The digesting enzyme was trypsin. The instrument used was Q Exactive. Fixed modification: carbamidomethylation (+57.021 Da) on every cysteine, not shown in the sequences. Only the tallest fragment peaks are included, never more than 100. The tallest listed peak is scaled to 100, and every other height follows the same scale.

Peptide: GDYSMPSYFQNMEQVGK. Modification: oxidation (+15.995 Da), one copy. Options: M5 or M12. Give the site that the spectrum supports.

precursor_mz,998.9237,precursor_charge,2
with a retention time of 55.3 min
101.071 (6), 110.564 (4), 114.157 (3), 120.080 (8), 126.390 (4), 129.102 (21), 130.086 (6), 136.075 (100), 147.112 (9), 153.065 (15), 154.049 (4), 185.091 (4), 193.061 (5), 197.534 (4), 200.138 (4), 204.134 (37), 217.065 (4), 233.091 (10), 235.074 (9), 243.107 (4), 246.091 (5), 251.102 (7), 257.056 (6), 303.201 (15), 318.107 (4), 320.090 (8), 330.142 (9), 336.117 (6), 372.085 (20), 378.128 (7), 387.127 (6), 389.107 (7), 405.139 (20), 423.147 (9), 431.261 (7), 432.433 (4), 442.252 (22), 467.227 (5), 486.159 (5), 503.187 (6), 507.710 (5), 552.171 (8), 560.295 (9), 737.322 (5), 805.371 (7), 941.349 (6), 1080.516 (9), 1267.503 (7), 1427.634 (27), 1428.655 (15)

It is on M5, making the peptide GDYSM[Oxidation]PSYFQNMEQVGK. Compatible with y7 at 805.371, y9 at 1080.516 and y12 at 1427.634: M5. Not compatible: M12.

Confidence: secure
Fragment matches: 136.075 is immonium Y, 204.134 is y2, 1427.634 is y12, 129.102 is y1-H2O, 405.139 is b4-H2O, 303.201 is y3, 233.091 is YS-H2O internal, 423.147 is b4, 1080.516 is y9, 147.112 is y1, 560.295 is y5, 235.074 is SM[Oxidation] internal, 552.171 is b5-H2O, 120.080 is immonium F, 431.261 is y4, 251.102 is YS internal, 805.371 is y7, 130.086 is y1-NH3, 336.117 is b3, 101.071 is immonium Q, 503.187 is QNME internal, 467.227 is y8^2, 737.322 is PSYFQN internal, 246.091 is NM internal, 185.091 is PS internal, 318.107 is b3-H2O, 217.065 is SM[Oxidation]-H2O internal, 243.107 is QN internal